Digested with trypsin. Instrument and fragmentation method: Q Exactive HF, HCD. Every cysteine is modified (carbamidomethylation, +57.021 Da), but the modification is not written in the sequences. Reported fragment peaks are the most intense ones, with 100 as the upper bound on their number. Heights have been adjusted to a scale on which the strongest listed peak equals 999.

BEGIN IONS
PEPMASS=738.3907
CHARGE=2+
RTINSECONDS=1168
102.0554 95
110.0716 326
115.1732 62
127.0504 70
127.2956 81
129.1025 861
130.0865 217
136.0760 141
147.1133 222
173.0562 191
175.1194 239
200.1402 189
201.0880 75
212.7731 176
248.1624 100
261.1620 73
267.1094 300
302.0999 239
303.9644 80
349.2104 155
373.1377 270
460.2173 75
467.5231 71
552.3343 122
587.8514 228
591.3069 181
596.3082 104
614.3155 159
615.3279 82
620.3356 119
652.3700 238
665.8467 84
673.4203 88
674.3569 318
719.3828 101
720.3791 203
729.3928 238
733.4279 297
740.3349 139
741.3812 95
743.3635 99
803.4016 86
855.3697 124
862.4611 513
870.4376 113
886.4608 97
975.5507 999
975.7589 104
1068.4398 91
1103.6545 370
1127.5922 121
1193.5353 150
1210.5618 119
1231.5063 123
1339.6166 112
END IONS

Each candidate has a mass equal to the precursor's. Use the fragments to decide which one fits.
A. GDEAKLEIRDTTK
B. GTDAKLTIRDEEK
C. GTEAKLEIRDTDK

Select A (GDEAKLEIRDTTK). Count the b and y ions that match: 16 for A, 1 for B and 1 for C.

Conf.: 99%
Annotation:
- 147.1133: y1
- 248.1624: y2
- 349.2104: y3
- 620.3356: y5
- 733.4279: y6
- 862.4611: y7
- 975.5507: y8
- 1103.6545: y9
- 552.3343: y9²⁺
- 587.8514: y10²⁺
- 652.3700: y11²⁺
- 173.0562: b2
- 302.0999: b3
- 373.1377: b4
- 614.3155: b6
- 743.3635: b7
- 1127.5922: b10
- 129.1025: y1-H2O
- 130.0865: y1-NH3
- 596.3082: b6-H2O
- 729.3928: precursor-H2O²⁺
- 200.1402: int. AK
- 201.0880: int. EA
- 102.0554: E immonium